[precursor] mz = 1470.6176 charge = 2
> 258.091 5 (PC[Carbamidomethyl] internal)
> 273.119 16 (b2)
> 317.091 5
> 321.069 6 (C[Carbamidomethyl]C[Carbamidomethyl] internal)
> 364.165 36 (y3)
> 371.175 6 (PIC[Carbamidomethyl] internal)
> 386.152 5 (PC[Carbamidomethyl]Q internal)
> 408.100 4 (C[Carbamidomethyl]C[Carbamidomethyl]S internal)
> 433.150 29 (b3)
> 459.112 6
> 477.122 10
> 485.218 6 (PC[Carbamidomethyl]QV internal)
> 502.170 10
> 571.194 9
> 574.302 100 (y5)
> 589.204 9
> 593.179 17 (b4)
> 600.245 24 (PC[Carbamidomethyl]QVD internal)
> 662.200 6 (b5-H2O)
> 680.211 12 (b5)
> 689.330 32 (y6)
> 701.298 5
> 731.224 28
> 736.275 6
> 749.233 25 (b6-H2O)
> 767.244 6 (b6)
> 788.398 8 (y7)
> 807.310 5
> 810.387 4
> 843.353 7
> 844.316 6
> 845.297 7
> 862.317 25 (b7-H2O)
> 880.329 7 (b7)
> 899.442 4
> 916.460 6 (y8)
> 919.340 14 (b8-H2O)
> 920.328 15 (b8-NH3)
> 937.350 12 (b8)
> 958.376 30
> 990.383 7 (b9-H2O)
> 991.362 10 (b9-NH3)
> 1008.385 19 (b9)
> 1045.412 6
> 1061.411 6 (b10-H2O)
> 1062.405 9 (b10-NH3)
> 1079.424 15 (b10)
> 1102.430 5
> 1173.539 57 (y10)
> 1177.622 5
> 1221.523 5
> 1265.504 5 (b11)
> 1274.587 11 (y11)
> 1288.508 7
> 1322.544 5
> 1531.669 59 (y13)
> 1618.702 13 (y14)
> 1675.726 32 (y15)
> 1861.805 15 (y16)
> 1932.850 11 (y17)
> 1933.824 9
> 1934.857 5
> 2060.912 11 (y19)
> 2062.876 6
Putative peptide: [Carbamidomethyl]-SQC[Carbamidomethyl]C[Carbamidomethyl]SSLGAAWGSPC[Carbamidomethyl]TPC[Carbamidomethyl]QVDPIC[Carbamidomethyl]GK, probability 70%

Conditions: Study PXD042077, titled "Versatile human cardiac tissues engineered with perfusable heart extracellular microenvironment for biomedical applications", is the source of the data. Organism: Sus scrofa domesticus. Recorded for this sample: material: decellularized heart extracellular matrix hydrogel. For digestion, trypsin was used. MS/MS on Q Exactive HF, fragmentation by HCD.